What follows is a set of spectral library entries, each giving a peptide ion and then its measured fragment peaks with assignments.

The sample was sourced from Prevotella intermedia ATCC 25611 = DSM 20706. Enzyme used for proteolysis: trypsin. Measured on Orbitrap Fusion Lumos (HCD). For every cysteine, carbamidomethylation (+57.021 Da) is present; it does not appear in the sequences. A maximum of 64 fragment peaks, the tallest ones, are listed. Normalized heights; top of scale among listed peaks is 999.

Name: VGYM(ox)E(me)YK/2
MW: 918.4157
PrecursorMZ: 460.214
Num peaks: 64
84.080 105 immonium K-NH3
86.096 80
91.260 27
110.071 41
110.626 28
116.070 61
120.047 47
120.080 52
129.102 411 a2+
130.086 92 y1-NH3+
136.070 37
136.075 424 immonium Y
141.065 30
147.043 30
147.112 187 y1+
157.097 271 b2+
175.118 61
178.050 43
178.246 44
186.087 59
193.097 68 int(GY-CO)
203.113 72
221.091 68 int(GY)
231.204 28
240.134 36
257.161 31
258.144 41
263.106 40 int(M(ox)E(me)-CO)
275.172 58
291.100 64 int(M(ox)E(me))
294.079 44
304.129 46
310.175 199 y2+
311.106 36 int(YM(ox))
314.145 60
320.160 45 b3+
324.155 39
350.671 28
368.127 268 int(GYM(ox))
382.170 68 y5++
390.164 63
421.208 36
435.222 95 y3-H2O+
443.225 37
447.185 54
453.234 137 y3+
454.164 90 int(YM(ox)E(me))
483.190 50
484.689 30
486.168 36
511.185 143 int(GYM(ox)E(me))
525.237 32
536.271 132 y4-CH4SO+
582.256 82 y4-H2O+
600.269 188 y4+
610.251 36 b5+
646.257 51
674.248 33
679.343 45
699.333 212 y5-CH4SO+
756.355 864 y6-CH4SO+
763.332 188 y5+
818.340 41
820.353 999 y6+
Confidence: fairly confident

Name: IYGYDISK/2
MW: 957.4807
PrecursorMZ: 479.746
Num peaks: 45
78.414 34
84.080 78 immonium K-NH3
84.640 31
86.096 999 immonium L/I
94.457 34
107.126 32
110.071 60
116.941 37
120.080 87
121.619 31
129.102 128 y1-H2O+
130.086 42 y1-NH3+
136.075 682 immonium Y
137.540 32
147.112 152 y1+
175.118 43
178.240 76
183.112 57 int(IS-H2O)
193.097 45 int(YG-CO)
201.123 88 int(IS)
216.134 41 y2-H2O+
221.092 61 int(YG)
234.080 33
234.144 363 y2+
249.159 528 a2+
249.173 47
277.154 97 b2+
294.182 49
297.119 122
315.129 41
345.280 36
347.228 249 y3+
421.208 78
458.308 74
462.255 325 y4+
484.913 37
529.345 129
584.270 41
625.319 94 y5+
642.430 47
682.340 566 y6+
693.962 40
746.382 42
845.401 356 y7+
931.389 38
Confidence: confident